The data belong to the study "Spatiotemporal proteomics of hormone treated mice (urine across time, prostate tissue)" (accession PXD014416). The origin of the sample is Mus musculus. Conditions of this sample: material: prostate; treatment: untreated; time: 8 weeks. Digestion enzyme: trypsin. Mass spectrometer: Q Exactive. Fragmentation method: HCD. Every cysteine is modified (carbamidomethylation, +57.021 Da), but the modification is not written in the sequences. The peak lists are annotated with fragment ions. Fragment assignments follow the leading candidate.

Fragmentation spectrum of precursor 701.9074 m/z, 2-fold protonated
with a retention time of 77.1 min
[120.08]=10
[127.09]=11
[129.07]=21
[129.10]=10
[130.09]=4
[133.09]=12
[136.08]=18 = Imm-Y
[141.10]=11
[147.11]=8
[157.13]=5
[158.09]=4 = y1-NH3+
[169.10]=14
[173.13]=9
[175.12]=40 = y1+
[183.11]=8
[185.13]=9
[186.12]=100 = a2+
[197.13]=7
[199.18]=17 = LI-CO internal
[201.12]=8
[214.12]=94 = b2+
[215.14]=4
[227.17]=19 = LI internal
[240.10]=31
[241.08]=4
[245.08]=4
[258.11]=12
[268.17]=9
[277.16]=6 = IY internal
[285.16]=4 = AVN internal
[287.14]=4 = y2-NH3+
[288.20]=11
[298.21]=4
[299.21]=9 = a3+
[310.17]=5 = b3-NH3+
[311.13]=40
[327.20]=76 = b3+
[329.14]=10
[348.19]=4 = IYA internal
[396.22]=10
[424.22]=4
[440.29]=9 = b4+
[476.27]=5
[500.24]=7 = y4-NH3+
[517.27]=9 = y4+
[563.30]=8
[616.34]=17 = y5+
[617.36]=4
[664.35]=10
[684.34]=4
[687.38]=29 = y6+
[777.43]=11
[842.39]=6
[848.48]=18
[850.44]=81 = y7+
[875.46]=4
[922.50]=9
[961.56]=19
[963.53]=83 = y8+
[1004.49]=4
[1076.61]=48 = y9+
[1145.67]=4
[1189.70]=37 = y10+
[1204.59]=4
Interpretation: NVLIIYAVNVER (99%)
Mods: none
Monoisotopic mass: 1401.7980 Da
Mass error: +1.6 ppm
Matched intensity: 64%
Bond coverage: 8 of 11
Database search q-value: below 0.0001
Source protein: Protein-glutamine gamma-glutamyltransferase 4 (Tgm4, Q8BZH1)